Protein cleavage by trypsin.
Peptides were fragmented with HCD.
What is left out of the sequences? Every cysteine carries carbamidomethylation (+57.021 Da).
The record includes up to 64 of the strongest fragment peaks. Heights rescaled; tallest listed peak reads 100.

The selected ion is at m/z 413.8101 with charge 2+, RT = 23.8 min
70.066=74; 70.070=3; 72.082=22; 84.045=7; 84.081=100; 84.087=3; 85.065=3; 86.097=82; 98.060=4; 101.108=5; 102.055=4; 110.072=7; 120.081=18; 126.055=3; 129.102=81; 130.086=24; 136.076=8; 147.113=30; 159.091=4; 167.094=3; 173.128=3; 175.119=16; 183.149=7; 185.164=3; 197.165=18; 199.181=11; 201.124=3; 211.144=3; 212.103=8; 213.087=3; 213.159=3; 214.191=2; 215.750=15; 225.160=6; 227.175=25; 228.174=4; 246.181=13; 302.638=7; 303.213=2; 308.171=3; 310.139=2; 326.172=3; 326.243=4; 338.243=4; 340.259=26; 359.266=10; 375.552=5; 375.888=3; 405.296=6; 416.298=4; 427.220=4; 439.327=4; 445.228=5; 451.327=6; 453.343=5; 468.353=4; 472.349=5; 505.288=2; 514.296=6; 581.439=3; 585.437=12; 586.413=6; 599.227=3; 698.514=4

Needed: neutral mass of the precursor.
Mass (neutral) 825.606 Da, computed as (m/z − 1.00728) × 2.

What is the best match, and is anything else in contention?
KIIILVK
ID confidence: confident
Could also be: none in contention

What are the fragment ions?
147.113 y1+ | 246.181 y2+ | 359.266 y3+ | 472.349 y4+ | 585.437 y5+ | 698.514 y6+ | 468.353 b4+ | 581.439 b5+ | 129.102 y1-H2O+ | 130.086 y1-NH3+ | 225.160 b2-NH3+ | 338.243 b3-NH3+ | 451.327 b4-NH3+ | 101.108 a1+ | 214.191 a2+ | 405.296 prec-NH3++ | 326.243 int(ILV) | 340.259 int(III) | 439.327 int(IILV) | 453.343 int(IIIL) | 72.082 imm V | 84.081 imm K-NH3 | 86.097 imm L/I

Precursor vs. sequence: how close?
Expected m/z 413.8099; deviation +0.6 ppm.

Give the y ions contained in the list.
y1, y2, y3, y4, y5 and y6.